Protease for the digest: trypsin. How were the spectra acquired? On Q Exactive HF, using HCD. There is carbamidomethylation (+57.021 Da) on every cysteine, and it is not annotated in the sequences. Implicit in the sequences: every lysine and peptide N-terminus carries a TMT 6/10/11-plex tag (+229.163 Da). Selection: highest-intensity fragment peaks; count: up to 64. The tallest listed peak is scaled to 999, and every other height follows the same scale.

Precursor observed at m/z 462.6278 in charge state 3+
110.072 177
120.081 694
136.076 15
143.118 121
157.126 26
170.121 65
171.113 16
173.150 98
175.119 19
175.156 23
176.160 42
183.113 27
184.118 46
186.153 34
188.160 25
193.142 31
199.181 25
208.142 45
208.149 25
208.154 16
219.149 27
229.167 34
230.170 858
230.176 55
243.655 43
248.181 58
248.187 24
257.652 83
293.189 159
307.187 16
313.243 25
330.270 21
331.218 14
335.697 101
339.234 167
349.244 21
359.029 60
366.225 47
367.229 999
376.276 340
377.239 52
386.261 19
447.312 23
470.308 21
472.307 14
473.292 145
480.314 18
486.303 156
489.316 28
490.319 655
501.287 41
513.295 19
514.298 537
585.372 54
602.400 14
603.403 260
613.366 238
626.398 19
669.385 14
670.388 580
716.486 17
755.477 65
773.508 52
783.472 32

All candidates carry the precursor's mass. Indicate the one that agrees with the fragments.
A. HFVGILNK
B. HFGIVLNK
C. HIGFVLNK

Select A (HFVGILNK). Compare the matched b and y ions: 14 for A, 8 for B and 7 for C.

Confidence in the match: 0.99
Identified fragments:
ion	m/z
y1	376.28
y2	490.32
y3	603.40
y4	716.49
y5	773.51
b1	367.23
b1^2	184.12
b2	514.30
b2^2	257.65
b3	613.37
b3^2	307.19
b4	670.39
b4^2	335.70
b5	783.47
y2-H2O	472.31
y2-NH3	473.29
a1	339.23
a2	486.30
a3	585.37
a5	755.48
int(GI-CO)	143.12
int(GI)	171.11
imm H	110.07
imm F	120.08
intact tag	230.17